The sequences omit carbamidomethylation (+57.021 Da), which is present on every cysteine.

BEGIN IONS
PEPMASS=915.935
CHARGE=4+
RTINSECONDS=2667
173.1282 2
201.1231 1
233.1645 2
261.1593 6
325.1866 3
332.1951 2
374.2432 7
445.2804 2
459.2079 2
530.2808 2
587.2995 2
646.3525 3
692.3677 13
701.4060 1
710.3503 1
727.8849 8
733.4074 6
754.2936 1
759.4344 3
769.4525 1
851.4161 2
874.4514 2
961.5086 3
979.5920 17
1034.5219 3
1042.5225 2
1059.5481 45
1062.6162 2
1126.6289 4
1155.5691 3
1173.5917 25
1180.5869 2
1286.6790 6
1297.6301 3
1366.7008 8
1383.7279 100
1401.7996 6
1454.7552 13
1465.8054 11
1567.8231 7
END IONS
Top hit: SLEEVGAGDQGHMFGYATDETPELM(+15.99)PLTHVLATK
Posterior probability: 60%
Lower-ranked matches: none in contention
Precursor neutral mass: 3659.711 Da
Labelled peaks: a2 (173.1282) | b2 (201.1231) | b4 (459.2079) | y13-CH4SO++ (701.4060) | y13++ (733.4074) | y7 (769.4525) | y9 (979.5920) | y10 (1126.6289) | y13-CH4SO (1401.7996) | y13 (1465.8054)

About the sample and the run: The material is from Polytomella sp. SAG 198.80. Sample conditions: strain: SAG 198.80; material: cells; medium: HBP medium with butyrate (1 gC/L); time: exponential growth phase. Proteins were proteolysed with trypsin. Source instrument: Q Exactive HF.